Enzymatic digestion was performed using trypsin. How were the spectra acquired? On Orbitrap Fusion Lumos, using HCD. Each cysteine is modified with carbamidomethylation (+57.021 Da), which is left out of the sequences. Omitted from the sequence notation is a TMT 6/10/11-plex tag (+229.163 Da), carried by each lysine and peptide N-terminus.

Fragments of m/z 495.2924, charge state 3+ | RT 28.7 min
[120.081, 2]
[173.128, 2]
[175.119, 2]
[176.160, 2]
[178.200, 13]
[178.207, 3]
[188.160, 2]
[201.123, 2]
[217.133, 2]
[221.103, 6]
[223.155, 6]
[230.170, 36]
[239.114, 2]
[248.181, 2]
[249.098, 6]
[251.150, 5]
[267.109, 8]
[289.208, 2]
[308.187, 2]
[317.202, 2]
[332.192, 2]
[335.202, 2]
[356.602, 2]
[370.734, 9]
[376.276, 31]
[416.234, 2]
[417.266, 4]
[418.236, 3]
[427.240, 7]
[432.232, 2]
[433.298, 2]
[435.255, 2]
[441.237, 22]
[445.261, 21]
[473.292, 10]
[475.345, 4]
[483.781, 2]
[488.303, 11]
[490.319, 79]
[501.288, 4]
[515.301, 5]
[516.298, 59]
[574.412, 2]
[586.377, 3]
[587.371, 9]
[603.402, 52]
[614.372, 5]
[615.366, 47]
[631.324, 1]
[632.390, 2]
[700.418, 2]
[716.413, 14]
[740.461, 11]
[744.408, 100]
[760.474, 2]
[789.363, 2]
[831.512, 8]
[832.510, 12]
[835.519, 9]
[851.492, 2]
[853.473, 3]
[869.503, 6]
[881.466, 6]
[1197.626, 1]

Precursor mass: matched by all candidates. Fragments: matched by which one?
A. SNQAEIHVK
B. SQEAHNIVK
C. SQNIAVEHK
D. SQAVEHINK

D

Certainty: 99%
Fragment ions:
744.408  b5
490.319  y2
516.298  b3
603.402  y3
615.366  b4
230.170  whole tag
376.276  y1
441.237  b6^2
445.261  b2
716.413  a5
488.303  a3
740.461  y4
473.292  y2-NH3
370.734  y4^2
587.371  a4
267.109  internal-EH
881.466  b6
249.098  internal-EH-H2O
869.503  y5
223.155  internal-HI-CO
251.150  internal-HI
417.266  a2
853.473  a6
586.377  y3-NH3
317.202  b1
851.492  y5-H2O
239.114  internal-EH-CO
432.232  b6-H2O^2
435.255  y5^2
289.208  a1